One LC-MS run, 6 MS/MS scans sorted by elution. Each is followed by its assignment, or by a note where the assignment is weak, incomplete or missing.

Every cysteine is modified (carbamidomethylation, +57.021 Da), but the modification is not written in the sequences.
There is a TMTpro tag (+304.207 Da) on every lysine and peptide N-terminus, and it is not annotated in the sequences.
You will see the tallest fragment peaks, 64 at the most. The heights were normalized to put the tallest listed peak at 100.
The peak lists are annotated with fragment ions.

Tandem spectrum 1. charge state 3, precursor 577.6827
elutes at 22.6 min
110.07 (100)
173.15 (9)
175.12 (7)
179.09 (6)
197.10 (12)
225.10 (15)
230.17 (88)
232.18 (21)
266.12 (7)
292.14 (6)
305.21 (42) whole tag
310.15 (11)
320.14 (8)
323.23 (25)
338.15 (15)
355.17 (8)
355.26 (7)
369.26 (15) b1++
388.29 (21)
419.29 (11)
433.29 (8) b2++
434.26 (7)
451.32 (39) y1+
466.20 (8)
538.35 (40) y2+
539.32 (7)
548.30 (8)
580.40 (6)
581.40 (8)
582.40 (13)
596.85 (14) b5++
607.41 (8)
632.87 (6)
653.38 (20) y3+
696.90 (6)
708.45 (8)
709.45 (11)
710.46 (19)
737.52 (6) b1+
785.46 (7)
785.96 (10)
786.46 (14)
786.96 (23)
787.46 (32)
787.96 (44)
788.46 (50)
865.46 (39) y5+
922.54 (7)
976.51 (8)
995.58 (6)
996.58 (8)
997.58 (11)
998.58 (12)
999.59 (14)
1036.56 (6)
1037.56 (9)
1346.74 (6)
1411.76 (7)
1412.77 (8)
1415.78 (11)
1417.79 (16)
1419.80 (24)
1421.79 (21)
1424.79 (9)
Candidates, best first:
1. KQPDDSK via the M+1 peak: confident, 98%
Theoretical neutral mass: 1729.0192 Da

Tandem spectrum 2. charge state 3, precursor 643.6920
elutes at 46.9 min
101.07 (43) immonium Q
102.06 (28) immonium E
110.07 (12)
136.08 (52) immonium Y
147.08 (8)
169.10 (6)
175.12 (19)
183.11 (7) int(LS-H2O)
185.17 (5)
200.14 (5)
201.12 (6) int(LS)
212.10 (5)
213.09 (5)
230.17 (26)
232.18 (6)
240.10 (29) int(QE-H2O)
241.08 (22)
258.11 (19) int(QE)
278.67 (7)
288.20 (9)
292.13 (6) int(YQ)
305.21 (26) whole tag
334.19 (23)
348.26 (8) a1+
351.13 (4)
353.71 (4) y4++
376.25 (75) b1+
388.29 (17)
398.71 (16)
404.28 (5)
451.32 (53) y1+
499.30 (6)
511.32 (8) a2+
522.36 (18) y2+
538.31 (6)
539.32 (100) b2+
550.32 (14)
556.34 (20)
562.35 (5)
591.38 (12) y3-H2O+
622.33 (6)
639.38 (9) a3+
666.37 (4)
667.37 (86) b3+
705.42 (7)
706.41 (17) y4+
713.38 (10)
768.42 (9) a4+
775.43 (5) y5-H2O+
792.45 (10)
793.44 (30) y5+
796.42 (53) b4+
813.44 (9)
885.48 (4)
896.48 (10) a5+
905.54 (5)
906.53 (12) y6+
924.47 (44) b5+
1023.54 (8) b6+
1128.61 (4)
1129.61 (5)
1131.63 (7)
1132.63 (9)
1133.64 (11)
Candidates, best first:
1. AYQEQVLSN[-17.0265]SAK: leaning, 75%

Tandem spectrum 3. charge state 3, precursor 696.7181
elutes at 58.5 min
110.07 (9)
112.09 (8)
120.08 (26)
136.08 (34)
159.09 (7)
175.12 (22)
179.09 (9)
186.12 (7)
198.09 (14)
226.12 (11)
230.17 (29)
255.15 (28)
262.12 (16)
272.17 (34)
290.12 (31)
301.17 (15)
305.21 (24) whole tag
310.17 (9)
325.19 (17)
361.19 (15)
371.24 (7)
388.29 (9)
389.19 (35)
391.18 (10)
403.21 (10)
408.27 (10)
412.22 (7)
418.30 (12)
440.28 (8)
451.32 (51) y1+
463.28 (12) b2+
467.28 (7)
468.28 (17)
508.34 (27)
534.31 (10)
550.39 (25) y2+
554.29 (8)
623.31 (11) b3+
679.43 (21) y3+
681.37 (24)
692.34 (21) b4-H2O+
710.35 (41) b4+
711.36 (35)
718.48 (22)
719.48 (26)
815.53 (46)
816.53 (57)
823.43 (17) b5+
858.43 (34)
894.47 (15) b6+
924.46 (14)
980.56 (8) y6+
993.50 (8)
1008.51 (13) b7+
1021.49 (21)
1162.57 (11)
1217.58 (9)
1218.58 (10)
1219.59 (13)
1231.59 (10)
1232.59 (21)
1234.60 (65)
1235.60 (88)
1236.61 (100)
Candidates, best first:
1. SACSLANVSDVEVK via the M+1 peak: confident, 99%
Theoretical neutral mass: 2086.1226 Da

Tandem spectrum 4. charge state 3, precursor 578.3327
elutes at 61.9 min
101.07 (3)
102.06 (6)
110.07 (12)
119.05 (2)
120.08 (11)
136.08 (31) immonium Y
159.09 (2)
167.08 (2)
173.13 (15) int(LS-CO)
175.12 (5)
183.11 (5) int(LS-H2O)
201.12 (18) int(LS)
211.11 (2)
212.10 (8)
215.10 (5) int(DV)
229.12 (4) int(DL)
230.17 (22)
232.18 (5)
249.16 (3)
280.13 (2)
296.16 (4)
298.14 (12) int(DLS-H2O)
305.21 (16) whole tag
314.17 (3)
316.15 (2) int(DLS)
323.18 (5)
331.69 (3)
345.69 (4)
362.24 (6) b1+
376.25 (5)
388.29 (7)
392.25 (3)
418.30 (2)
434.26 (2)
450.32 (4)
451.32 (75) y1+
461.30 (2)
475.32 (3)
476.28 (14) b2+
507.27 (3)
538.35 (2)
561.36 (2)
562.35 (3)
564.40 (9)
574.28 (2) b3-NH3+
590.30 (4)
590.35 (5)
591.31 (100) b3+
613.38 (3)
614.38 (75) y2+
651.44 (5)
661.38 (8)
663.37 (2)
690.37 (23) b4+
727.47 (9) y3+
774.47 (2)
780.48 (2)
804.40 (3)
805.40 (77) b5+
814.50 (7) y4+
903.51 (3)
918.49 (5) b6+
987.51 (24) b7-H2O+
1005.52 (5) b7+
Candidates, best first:
1. GNDVDLSIYK via the M+1 peak: confident, 99%
Theoretical neutral mass: 1730.9700 Da

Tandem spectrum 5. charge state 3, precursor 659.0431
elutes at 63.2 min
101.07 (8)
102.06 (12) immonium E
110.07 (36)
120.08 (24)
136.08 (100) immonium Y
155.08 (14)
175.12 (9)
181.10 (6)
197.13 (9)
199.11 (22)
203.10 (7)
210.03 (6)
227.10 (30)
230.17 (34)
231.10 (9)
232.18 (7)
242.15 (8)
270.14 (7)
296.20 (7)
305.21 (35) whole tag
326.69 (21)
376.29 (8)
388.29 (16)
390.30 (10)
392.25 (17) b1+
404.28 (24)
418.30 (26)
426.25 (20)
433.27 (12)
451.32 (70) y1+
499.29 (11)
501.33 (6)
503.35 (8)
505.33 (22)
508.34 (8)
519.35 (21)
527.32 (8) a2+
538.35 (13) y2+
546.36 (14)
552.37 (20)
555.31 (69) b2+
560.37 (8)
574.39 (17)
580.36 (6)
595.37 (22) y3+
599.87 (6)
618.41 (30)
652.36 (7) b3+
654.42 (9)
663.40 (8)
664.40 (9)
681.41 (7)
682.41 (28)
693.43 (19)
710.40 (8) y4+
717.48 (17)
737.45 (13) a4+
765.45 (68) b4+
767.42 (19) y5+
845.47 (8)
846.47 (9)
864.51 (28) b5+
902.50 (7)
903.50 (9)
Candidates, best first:
1. SYPIVLTEGDGSK via the M+1 peak: confident, 99%
Theoretical neutral mass: 1973.0967 Da

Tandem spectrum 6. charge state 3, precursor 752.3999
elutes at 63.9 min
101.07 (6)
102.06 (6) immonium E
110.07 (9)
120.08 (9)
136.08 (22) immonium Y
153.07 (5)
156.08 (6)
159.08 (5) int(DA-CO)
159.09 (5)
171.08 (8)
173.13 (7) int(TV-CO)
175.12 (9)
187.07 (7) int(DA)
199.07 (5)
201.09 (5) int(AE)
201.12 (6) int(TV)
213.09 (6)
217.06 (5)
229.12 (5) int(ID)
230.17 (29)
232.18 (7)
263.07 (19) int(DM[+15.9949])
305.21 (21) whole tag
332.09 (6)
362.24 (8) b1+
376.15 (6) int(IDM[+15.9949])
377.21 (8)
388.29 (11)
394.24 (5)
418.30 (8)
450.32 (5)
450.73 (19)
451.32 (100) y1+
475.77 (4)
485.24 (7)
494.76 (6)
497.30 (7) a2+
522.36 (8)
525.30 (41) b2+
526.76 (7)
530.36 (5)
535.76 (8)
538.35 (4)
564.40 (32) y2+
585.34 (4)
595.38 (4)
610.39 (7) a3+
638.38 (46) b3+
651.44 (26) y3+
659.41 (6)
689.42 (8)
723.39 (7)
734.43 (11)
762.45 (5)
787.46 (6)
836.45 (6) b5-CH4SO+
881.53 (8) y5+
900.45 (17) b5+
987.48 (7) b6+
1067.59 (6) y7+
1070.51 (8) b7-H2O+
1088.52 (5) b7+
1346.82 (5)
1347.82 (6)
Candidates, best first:
1. GYIDM[+15.9949]STVDAETSLK via the M+1 peak: confident, 99%
Theoretical neutral mass: 2253.1696 Da

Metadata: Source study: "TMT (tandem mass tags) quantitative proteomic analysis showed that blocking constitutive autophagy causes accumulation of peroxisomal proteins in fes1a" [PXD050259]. Organism of origin: Arabidopsis thaliana. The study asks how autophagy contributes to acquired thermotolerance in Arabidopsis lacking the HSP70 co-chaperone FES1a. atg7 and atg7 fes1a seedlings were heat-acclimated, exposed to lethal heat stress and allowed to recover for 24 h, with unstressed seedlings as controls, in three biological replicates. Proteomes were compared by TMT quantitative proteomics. Sample details: material: seedlings; medium: MS solid medium. Cleavage enzyme: trypsin. Acquisition details: instrument Q Exactive HF, fragmentation HCD.